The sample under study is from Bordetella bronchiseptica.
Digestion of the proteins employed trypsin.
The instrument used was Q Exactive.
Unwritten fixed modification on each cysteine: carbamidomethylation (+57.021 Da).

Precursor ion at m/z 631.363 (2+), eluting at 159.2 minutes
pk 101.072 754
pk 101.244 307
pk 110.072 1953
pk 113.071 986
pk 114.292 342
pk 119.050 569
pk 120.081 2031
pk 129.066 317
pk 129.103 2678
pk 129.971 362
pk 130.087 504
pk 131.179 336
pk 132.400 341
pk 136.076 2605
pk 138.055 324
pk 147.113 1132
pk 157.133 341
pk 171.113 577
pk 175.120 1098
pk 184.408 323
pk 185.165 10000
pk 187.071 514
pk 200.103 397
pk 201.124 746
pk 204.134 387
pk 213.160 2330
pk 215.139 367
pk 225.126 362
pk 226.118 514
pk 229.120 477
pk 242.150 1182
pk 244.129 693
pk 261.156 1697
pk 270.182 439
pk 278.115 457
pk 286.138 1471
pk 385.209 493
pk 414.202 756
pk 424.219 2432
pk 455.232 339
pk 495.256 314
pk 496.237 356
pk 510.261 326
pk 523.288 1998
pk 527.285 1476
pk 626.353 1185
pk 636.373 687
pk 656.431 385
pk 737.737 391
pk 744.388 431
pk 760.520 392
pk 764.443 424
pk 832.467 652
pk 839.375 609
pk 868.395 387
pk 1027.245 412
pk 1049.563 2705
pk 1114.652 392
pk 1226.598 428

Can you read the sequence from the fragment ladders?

Precursor at m/z 631.363 and 2+, hence neutral mass 1260.711 Da.

Beginning at water plus a proton (19.018), read the y ions from the C-terminus:
y1 147.113: +128.095 = K
y2 261.156: +114.043 = N
y3 424.219: +163.063 = Y
y4 523.288: +99.069 = V
y5 636.373: +113.085 = L/I
y(n) 1049.563: +413.190 = a gap, left open
From the last y ion to the intact peptide (MH+): 212.16 = maybe L/I + V; order not shown

b ladder from the N-terminus, baseline proton = 1.007:
b2 213.160: +212.153 = maybe L/I + V; order not shown
b3 270.182: +57.022 = G
b4 385.209: +115.027 = D
b6 626.353: +241.144 = maybe L/I + Q; order not shown

Combined: <gap 212.153>GD<gap 241.144>LVYNK. These steps give only the mass of each gap. Read L as L or I.

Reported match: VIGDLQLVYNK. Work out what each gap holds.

212.153 = VI (calculated 212.152)
241.144 = LQ (calculated 241.143)
Whole peptide: calculated 1260.708 Da, measured 1260.711.

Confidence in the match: near certain
Ion assignments:
101.07,immonium Q
129.10,y1-H2O
130.09,y1-NH3
136.08,immonium Y
147.11,y1
171.11,internal-IG
185.17,a2
201.12,internal-DL-CO
213.16,b2
229.12,internal-DL
242.15,internal-LQ
244.13,y2-NH3
261.16,y2
270.18,b3
278.12,internal-YN
286.14,internal-IGD
385.21,b4
414.20,internal-GDLQ
424.22,y3
523.29,y4
626.35,b6
636.37,y5
1049.56,y9